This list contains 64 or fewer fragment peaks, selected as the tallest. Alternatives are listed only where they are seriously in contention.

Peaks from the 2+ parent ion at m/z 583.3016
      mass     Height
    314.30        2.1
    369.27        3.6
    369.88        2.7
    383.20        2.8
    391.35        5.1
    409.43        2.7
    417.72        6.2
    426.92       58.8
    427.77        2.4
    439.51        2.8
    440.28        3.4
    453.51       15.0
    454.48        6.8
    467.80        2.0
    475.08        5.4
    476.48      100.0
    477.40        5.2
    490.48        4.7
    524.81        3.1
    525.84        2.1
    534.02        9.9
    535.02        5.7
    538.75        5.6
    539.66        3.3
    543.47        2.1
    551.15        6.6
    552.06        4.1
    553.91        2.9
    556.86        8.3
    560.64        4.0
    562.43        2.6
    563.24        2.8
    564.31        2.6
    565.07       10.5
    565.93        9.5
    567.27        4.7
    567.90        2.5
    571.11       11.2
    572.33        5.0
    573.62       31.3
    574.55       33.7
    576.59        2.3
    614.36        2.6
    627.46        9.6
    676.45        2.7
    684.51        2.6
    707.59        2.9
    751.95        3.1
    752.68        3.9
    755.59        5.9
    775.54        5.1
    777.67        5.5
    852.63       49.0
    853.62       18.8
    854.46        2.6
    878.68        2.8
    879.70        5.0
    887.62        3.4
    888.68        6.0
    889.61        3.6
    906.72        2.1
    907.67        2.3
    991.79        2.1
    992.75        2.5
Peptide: VDVPQHVSER
Conf.: secure, 99%
Elemental formula: C49H80N16O17 | Explained intensity: 55% | Bond coverage: 7 of 9 | Order not fixed by the main ion series: S8-R10
Explained peaks: b3 = 314.30 | y3 = 391.35 | y7^2 = 426.92 | y8^2 = 476.48 | y4 = 490.48 | y9^2 = 534.02 | prec-H2O^2 = 574.55 | y5 = 627.46 | b6 = 676.45 | y6 = 755.59 | b7 = 775.54 | y7 = 852.63 | y7 M+1 = 853.62

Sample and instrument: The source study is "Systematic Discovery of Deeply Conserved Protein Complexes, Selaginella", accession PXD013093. The sample under study is from Selaginella moellendorffii. Experimental condition: run type: fraction series; material: green tissue; extract: native protein extract, size exclusion chromatography; fraction: SEC fraction 03. Protease used: trypsin. Spectra from Orbitrap Fusion Lumos. The fragment scans are low resolution (about ±0.5 m/z).